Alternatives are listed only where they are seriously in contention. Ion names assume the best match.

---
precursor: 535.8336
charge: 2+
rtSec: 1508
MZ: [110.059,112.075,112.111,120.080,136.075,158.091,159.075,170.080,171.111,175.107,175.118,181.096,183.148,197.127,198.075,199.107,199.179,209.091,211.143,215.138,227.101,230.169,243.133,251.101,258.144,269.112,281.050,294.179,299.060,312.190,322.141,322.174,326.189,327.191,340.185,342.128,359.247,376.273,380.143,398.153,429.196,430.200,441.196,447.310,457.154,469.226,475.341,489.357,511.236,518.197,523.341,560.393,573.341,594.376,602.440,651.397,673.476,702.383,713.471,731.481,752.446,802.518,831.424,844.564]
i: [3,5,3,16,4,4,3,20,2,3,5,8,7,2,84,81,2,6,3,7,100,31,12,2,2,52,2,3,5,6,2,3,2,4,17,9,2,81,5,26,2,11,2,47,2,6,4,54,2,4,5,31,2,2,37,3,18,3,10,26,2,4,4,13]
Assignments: 376.273 = y1, 489.357 = y2, 602.440 = y3, 731.481 = y4, 844.564 = y5, 227.101 = b2, 340.185 = b3, 469.226 = b4, 359.247 = y1-NH3, 713.471 = y4-H2O, 209.091 = b2-H2O, 322.174 = b3-H2O, 112.075 = a1, 199.107 = a2, 312.190 = a3, 215.138 = IE-CO internal, 243.133 = IE internal, 230.169 = intact tag
Leading candidate: [+42.0106]-PSIELLK[+229.1629], probability 0.75
Observed mass: 1069.653 Da

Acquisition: The enzyme used for digestion was trypsin. Fragmentation used: HCD.